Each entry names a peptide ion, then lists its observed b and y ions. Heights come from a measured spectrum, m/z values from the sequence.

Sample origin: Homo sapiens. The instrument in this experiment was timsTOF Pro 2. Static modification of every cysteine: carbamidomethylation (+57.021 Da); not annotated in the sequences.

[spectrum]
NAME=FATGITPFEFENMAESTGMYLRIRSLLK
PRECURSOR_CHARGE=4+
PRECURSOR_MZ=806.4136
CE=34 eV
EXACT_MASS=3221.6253
idx | m/z | intensità | assegnazione
1 | 460.3130 | 46 | y4+
2 | 490.2660 | 49 | b5+
3 | 591.3137 | 100 | b6+
4 | 675.4080 | 58 | y11++
5 | 769.4478 | 61 | y13++
6 | 833.9691 | 90 | y14++
7 | 835.4349 | 39 | b8+
8 | 869.4876 | 98 | y15++
9 | 935.0079 | 88 | y16++
10 | 964.4775 | 16 | b9+
11 | 1056.5507 | 53 | y18++
12 | 1111.5459 | 69 | b10+
13 | 1130.0848 | 51 | y19++
14 | 1194.6062 | 62 | y20++
15 | 1240.5885 | 39 | b11+
16 | 1354.6313 | 43 | b12+

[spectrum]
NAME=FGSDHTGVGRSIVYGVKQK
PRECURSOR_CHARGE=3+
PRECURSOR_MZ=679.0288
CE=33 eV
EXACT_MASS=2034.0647
idx | m/z | intensità | assegnazione
1 | 544.2150 | 46 | b5+
2 | 559.3562 | 23 | y5+
3 | 657.3335 | 59 | b13++
4 | 667.4012 | 32 | y12++
5 | 695.9119 | 100 | y13++
6 | 722.4196 | 39 | y6+
7 | 738.8651 | 38 | b14++
8 | 746.4357 | 66 | y14++
9 | 767.3759 | 46 | b15++
10 | 814.9652 | 74 | y15++
11 | 872.4786 | 42 | y16++
12 | 880.9576 | 56 | b17++
13 | 1234.7267 | 4 | y11+

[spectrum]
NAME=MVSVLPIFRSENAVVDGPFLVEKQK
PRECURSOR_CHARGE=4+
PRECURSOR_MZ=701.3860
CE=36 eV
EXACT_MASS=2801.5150
idx | m/z | intensità | assegnazione
1 | 231.1162 | 80 | b2+
2 | 403.2664 | 72 | y3+
3 | 494.7949 | 69 | y8++
4 | 523.3057 | 100 | y9++
5 | 532.3090 | 49 | y4+
6 | 630.3445 | 54 | b11++
7 | 631.3774 | 19 | y5+
8 | 679.8876 | 67 | y12++
9 | 722.8845 | 44 | b13++
10 | 744.4614 | 39 | y6+
11 | 891.5298 | 36 | y7+
12 | 988.5826 | 46 | y8+
13 | 1045.6040 | 54 | y9+
14 | 1137.1180 | 31 | y20++
15 | 1160.6310 | 46 | y10+
16 | 1193.6600 | 81 | y21++
17 | 1259.6816 | 25 | b11+
18 | 1259.6995 | 35 | y11+
19 | 1286.7103 | 18 | y23++
20 | 1543.8301 | 42 | b14+

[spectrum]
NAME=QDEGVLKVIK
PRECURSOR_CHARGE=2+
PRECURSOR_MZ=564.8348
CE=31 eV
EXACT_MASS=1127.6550
idx | m/z | intensità | assegnazione
1 | 244.0928 | 86 | b2+
2 | 260.1969 | 87 | y2+
3 | 359.2653 | 57 | y3+
4 | 373.1354 | 57 | b3+
5 | 430.1569 | 15 | b4+
6 | 487.3603 | 47 | y4+
7 | 600.4443 | 100 | y5+
8 | 642.3093 | 60 | b6+
9 | 699.5127 | 57 | y6+
10 | 756.5342 | 66 | y7+
11 | 770.4043 | 61 | b7+
12 | 869.4727 | 46 | b8+
13 | 885.5768 | 45 | y8+
14 | 982.5568 | 47 | b9+
15 | 1000.6037 | 64 | y9+

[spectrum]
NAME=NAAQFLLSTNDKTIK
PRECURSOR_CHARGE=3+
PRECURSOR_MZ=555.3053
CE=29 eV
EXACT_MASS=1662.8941
idx | m/z | intensità | assegnazione
1 | 257.1244 | 90 | b3+
2 | 361.2445 | 33 | y3+
3 | 385.1830 | 70 | b4+
4 | 532.2514 | 37 | b5+
5 | 566.8323 | 56 | y10++
6 | 640.3665 | 62 | y11++
7 | 645.3355 | 32 | b6+
8 | 704.3958 | 100 | y12++
9 | 718.4094 | 45 | y6+
10 | 739.9143 | 73 | y13++
11 | 819.4570 | 54 | y7+
12 | 906.4891 | 46 | y8+
13 | 1019.5732 | 78 | y9+
14 | 1132.6572 | 43 | y10+

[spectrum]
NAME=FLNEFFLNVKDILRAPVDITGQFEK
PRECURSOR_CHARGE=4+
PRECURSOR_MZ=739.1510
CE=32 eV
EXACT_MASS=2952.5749
idx | m/z | intensità | assegnazione
1 | 261.1598 | 93 | b2+
2 | 375.2027 | 68 | b3+
3 | 504.2453 | 62 | b4+
4 | 915.5096 | 100 | y16++
5 | 1022.0653 | 63 | y18++
6 | 1124.5775 | 20 | b9+
7 | 1133.5837 | 35 | y10+